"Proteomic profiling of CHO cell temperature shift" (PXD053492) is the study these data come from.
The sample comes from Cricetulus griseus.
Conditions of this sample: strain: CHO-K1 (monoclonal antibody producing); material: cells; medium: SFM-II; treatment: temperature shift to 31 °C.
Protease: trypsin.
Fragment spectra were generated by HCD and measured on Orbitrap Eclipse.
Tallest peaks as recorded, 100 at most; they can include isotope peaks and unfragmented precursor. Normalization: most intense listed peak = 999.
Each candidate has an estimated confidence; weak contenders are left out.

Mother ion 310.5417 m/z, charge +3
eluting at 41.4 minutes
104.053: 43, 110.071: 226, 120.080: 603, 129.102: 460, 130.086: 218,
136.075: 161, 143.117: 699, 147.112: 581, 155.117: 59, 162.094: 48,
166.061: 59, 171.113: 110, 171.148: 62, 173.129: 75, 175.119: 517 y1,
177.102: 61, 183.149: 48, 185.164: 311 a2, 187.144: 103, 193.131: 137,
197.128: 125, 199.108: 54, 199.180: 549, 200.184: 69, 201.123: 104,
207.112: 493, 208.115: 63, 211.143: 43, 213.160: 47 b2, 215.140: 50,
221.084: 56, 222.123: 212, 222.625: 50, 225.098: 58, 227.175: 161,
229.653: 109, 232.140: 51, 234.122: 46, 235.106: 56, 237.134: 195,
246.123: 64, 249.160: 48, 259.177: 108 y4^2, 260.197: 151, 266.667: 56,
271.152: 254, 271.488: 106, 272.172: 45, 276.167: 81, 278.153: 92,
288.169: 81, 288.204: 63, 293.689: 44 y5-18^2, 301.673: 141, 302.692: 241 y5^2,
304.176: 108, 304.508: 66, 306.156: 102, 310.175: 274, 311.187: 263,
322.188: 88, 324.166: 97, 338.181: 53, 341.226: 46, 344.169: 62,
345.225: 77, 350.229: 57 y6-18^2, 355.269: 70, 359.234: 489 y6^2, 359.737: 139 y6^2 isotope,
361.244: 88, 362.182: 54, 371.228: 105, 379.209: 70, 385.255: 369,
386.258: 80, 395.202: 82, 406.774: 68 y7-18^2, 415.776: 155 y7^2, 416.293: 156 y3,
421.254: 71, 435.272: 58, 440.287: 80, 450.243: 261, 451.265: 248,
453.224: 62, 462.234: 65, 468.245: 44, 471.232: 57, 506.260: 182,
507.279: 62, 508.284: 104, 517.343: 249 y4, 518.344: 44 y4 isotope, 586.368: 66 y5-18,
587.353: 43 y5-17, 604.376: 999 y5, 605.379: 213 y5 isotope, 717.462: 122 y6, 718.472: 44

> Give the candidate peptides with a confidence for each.
VLLSTLKR (99%)

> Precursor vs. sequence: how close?
The theoretical value, m/z 310.5429, yields a relative error of -4.0 ppm.